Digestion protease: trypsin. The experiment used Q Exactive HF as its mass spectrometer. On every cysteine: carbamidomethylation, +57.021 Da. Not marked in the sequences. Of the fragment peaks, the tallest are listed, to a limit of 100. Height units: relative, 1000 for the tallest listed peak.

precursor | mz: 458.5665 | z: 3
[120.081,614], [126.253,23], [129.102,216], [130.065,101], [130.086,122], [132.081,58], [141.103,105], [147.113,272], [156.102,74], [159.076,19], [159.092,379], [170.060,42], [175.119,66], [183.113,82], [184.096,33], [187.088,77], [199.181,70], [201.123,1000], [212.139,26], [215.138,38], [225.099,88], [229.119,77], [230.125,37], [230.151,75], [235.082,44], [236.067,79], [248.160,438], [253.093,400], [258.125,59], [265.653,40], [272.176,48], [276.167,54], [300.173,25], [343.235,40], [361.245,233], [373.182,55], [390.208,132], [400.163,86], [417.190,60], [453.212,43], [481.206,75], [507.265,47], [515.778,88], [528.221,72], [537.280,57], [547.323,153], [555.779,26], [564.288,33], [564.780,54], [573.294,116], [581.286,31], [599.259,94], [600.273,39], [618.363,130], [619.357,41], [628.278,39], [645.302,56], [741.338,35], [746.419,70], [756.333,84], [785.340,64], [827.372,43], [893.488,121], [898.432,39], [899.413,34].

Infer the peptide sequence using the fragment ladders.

The precursor appears at m/z 458.5665 with charge 3+; its neutral mass is 1372.678 Da.

The y-ion series, read from the C-terminus, with a start of 19.018 (water plus a proton):
y1 147.113: +128.095 = K
y2 248.160: +101.047 = T
y3 361.245: +113.085 = L/I
y4 547.323: +186.078 = W
y5 618.363: +71.040 = A
y6 746.419: +128.056 = Q
y7 893.488: +147.069 = F
From the end of the y ladder to the whole peptide (MH+): 480.20 = a stretch of undetermined residues

b series, N-terminal end first, starting from the mass of a proton (1.007):
b2 229.119: +228.112 = a gap, perhaps D + L/I, or E + V, or M + P
b4 481.206: +252.087 = a gap, perhaps D + H
b5 628.278: +147.072 = F
b6 756.333: +128.055 = Q
b7 827.372: +71.039 = A

Combined: (228.112 Da)(252.087 Da)FQAWLTK. These steps give only the mass of each gap. Mass does not tell L from I, so L stands for either.

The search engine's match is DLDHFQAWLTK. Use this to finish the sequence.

- DL: calculated 228.111, observed 228.112
- DH: calculated 252.086, observed 252.087
Total: 1372.678 Da calculated, 1372.678 Da from the precursor.

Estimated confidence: confident
Interpreted peaks: 147.11 (y1) | 248.16 (y2) | 361.25 (y3) | 547.32 (y4) | 618.36 (y5) | 746.42 (y6) | 893.49 (y7) | 515.78 (y8^2) | 573.29 (y9^2) | 229.12 (b2) | 481.21 (b4) | 628.28 (b5) | 756.33 (b6) | 827.37 (b7) | 129.10 (y1-H2O) | 130.09 (y1-NH3) | 230.15 (y2-H2O) | 343.24 (y3-H2O) | 265.65 (y4-NH3^2) | 507.27 (y8-NH3^2) | 564.29 (y9-H2O^2) | 564.78 (y9-NH3^2) | 201.12 (a2) | 453.21 (a4) | 215.14 (internal-LT) | 225.10 (internal-DH-CO) | 253.09 (internal-DH) | 258.13 (internal-AW) | 272.18 (internal-WL-CO) | 300.17 (internal-WL) | 400.16 (internal-DHF) | 528.22 (internal-DHFQ) | 120.08 (Imm-F) | 159.09 (Imm-W)